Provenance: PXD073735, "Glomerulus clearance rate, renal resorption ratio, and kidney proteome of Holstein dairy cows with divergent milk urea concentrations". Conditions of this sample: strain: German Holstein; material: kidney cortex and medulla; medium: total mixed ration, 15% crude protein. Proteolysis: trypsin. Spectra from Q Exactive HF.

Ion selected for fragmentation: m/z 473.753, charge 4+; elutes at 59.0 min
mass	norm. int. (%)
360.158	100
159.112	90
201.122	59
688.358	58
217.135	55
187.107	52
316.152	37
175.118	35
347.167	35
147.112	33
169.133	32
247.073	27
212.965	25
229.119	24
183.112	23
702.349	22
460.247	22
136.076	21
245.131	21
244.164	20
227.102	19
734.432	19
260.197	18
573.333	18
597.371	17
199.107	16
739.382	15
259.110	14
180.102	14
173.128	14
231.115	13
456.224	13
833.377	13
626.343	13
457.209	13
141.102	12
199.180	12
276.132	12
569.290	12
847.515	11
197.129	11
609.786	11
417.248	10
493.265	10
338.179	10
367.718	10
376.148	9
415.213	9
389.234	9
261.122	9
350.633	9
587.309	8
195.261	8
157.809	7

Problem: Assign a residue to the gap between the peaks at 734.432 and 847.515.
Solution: A residue mass of 113.084, that of leucine or isoleucine (L/I), matches the observed gap of 113.083.

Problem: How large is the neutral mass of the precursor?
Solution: The m/z less the proton mass (1.00728), all multiplied by 4, is 1890.983 Da.

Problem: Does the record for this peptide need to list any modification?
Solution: No reportable modification.

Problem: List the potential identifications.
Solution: SVEVPEEFQIHSHLLK
Match probability: 0.99
Lower-ranked matches: nothing close

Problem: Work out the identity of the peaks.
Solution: 147.112 [y1], 260.197 [y2], 597.371 [y5], 734.432 [y6], 367.718 [y6^2], 847.515 [y7], 626.343 [y10^2], 739.382 [y12^2], 493.265 [y12^3], 187.107 [b2], 316.152 [b3], 415.213 [b4], 159.112 [a2], 338.179 [internal-IHS]

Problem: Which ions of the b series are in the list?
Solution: b2, b3 and b4.